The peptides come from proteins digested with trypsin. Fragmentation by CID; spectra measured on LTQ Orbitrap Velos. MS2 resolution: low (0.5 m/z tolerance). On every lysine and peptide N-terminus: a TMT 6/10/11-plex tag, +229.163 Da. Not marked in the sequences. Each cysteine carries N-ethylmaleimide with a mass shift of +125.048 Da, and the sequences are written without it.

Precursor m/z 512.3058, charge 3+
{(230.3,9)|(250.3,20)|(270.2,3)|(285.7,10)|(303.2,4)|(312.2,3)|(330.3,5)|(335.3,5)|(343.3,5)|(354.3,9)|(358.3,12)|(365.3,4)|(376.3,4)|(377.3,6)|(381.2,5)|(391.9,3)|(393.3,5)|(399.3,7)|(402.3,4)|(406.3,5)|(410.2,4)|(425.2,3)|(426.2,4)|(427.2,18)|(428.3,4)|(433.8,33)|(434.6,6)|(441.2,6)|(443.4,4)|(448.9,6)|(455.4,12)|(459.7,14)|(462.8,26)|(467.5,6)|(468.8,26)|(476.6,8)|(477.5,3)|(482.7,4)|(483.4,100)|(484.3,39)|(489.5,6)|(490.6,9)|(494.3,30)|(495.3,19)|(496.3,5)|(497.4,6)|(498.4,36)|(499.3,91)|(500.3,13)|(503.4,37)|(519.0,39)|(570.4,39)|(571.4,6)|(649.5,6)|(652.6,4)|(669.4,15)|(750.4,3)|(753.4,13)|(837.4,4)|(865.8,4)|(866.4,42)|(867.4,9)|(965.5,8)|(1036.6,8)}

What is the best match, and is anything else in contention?
1. VVPCLVAPVAGR (prob. 0.99)

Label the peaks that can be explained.
y5²⁺ 250.3
y6²⁺ 285.7
y3 303.2
y7²⁺ 335.3
y8²⁺ 391.9
y4 402.3
b5²⁺ 433.8
b6²⁺ 483.4
a3 497.4
y5 499.3
y5 M+1 500.3
b7²⁺ 519.0
y6 570.4
y6 M+1 571.4
y7 669.4
b4 753.4
b5 866.4
b5 M+1 867.4
b6 965.5
b7 1036.6

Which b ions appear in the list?
b4, b5, b6 and b7.

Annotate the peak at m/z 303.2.
The peak at m/z 303.2 is the ion y3, which here means the last 3 residues (AGR), charge 1+.

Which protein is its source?
Filamin-B (Flnb, Q80X90), residues 988 to 999.

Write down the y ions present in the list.
y3, y4, y5, y6, y7 and y8.